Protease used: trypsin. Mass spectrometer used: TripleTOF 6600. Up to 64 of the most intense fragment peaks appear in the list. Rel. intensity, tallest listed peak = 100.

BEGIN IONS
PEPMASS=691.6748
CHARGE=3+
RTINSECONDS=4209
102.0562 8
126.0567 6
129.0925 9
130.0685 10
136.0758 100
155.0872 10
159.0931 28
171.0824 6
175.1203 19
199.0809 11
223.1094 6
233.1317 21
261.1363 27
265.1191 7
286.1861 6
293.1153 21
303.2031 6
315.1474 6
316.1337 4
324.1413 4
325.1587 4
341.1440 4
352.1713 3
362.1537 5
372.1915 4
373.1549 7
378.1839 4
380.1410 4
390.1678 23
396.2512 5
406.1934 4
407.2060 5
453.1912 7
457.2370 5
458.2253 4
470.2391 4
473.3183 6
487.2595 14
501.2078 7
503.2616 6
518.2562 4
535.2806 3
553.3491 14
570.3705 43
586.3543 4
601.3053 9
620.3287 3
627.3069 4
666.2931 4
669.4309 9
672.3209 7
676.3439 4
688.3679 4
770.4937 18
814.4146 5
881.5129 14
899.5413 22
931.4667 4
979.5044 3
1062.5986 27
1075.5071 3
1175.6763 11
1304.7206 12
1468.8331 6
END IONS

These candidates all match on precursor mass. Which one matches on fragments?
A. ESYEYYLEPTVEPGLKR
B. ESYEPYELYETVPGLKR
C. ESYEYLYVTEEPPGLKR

Answer: B

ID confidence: confident, 99%
Explained peaks: 102.0562 [a1], 136.0758 [immonium Y], 175.1203 [y1], 265.1191 [internal YE-CO], 286.1861 [y2-NH3], 293.1153 [internal YE], 380.1410 [b3], 390.1678 [internal YEP], 473.3183 [y4], 553.3491 [y5-NH3], 570.3705 [y5], 669.4309 [y6], 770.4937 [y7], 881.5129 [y8-H2O], 899.5413 [y8], 1062.5986 [y9], 1175.6763 [y10], 1304.7206 [y11]